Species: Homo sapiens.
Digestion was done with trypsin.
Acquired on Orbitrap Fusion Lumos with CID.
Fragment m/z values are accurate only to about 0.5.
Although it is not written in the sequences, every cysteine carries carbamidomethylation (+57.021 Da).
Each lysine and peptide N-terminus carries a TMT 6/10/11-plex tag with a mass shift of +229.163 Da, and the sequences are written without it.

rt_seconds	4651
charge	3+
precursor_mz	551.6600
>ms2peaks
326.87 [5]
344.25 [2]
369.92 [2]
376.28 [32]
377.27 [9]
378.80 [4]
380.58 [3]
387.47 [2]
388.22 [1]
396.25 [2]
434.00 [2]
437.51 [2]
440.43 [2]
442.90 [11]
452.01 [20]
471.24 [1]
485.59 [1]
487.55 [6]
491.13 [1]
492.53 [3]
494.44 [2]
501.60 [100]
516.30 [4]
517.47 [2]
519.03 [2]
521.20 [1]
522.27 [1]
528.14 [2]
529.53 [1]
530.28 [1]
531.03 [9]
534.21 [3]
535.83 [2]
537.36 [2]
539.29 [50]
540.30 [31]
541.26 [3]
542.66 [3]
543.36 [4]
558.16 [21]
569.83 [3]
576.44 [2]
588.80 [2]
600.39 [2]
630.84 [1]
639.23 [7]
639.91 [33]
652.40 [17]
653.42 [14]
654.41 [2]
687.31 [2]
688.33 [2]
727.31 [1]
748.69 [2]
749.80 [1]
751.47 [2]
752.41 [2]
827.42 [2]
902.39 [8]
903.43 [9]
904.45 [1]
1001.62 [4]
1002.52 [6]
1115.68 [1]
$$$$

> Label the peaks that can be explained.
y1 (376.28), y2 (539.29), y3 (652.40), y3²⁺ (326.87), b4 (687.31), b6 (902.39), b6²⁺ (452.01), b7 (1001.62), b7²⁺ (501.60), b8²⁺ (558.16), b5-H2O²⁺ (378.80), b6-H2O²⁺ (442.90), y1 iso1 (377.27)

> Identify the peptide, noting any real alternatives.
  IQESSQVLYK (secure, 99%)

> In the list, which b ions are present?
b4, b6, b7 and b8.

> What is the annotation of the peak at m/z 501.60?
The signal at m/z 501.60 corresponds to b7²⁺, namely the first 7 residues (IQESSQV), charge 2+.

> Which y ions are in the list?
y1, y2 and y3.

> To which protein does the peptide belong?
tRNA (32-2'-O)-methyltransferase regulator THADA (THADA, Q6YHU6), residues 693 to 702.